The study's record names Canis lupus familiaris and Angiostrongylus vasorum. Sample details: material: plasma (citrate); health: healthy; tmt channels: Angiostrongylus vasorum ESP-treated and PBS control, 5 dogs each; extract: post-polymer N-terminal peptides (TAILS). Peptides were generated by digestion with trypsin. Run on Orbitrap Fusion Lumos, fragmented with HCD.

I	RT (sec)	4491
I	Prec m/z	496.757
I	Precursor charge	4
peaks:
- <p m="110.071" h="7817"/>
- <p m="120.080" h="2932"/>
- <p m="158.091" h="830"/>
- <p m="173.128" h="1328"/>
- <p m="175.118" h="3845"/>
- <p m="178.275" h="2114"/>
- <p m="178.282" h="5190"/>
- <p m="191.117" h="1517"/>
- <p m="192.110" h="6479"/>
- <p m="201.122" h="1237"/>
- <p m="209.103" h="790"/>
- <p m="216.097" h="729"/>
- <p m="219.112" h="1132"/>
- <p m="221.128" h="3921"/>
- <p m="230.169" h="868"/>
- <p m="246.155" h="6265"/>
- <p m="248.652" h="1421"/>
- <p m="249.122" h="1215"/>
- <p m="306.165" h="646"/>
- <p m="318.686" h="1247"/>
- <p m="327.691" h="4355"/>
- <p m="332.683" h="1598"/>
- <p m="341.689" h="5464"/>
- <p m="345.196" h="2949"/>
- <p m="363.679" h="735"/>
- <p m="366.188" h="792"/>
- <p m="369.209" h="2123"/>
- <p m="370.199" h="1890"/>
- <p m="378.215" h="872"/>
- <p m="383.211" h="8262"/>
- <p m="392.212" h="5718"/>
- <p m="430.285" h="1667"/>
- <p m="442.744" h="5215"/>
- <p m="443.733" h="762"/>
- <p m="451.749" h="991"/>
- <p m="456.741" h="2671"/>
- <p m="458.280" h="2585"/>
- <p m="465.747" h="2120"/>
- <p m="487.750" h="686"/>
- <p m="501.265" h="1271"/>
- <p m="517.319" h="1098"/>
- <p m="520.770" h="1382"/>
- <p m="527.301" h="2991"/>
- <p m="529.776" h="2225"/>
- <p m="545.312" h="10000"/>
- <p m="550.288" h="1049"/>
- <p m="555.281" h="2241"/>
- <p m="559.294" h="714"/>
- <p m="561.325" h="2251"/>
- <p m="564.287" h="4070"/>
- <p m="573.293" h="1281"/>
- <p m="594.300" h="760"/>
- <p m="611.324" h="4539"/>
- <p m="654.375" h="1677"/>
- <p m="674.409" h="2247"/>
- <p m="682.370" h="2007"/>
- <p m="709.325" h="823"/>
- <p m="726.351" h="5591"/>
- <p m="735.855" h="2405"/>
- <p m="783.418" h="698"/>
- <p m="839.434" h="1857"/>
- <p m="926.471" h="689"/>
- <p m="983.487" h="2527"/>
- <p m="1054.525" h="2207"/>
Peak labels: 175.118 -> y1, 246.155 -> y2, 383.211 -> y3, 192.110 -> y3^2, 248.652 -> y4^2, 611.324 -> y5, 306.165 -> y5^2, 726.351 -> y6, 363.679 -> y6^2, 839.434 -> y7, 926.471 -> y8, 983.487 -> y9, 1054.525 -> y10, 345.196 -> b1, 458.280 -> b2, 545.312 -> b3, 682.370 -> b4, 341.689 -> b4^2, 783.418 -> b5, 392.212 -> b5^2, 465.747 -> b6^2, 501.265 -> b7^2, 529.776 -> b8^2, 573.293 -> b9^2, 158.091 -> y1-NH3, 366.188 -> y3-NH3, 594.300 -> y5-NH3, 709.325 -> y6-NH3, 527.301 -> b3-H2O, 332.683 -> b4-H2O^2, 456.741 -> b6-H2O^2, 520.770 -> b8-H2O^2, 564.287 -> b9-H2O^2, 735.855 -> b12-H2O^2, 430.285 -> a2, 517.319 -> a3, 654.375 -> a4, 173.128 -> internal LS-CO, 191.117 -> internal FA-CO, 201.122 -> internal LS, 209.103 -> internal HA, 216.097 -> internal AGS, 219.112 -> internal FA, 221.128 -> internal TF-CO, 249.122 -> internal TF, 110.071 -> immonium H, 120.080 -> immonium F, 230.169 -> intact tag
Sequences that fit:
1. (tmt)-DLSHTFAGSLDDLHAR (very high)
Mods: a TMT 6/10/11-plex tag on the N-terminus | Intensity explained: 79%